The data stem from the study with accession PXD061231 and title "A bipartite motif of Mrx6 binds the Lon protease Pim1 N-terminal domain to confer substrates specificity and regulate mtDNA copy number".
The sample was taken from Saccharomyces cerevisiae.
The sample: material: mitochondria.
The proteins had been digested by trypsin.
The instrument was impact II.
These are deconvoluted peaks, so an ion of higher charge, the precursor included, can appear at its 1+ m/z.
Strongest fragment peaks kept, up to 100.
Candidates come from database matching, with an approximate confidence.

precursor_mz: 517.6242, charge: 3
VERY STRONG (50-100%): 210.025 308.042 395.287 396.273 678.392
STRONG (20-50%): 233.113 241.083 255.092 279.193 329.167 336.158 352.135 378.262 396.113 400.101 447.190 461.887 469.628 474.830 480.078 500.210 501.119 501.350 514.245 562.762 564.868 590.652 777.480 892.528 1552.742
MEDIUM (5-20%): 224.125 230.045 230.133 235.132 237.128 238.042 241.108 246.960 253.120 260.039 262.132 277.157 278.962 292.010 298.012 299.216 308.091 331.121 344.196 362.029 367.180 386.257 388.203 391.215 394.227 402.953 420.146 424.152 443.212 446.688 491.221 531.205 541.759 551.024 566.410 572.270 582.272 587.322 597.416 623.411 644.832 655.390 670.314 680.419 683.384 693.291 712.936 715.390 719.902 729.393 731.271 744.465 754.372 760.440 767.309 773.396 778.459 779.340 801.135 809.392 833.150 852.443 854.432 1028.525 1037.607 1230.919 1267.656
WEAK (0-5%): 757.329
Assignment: LGLDDFLVFDLRK
Estimated confidence: fairly confident, 90%
Mods: none
Chemical formula: C73H115N17O20
Precursor mass error: +0.2 ppm
Bond coverage: 3 of 12
Protein's organism: Saccharomyces cerevisiae
Precursor neutral mass: 1549.851 Da
Order not fixed by the main ion series: L1-L3, F6-V8, F9-K13
Fragment matches:
mz,ion
514.25,b5
678.39,y5
760.44,y6-17
1037.61,y8
1267.66,y10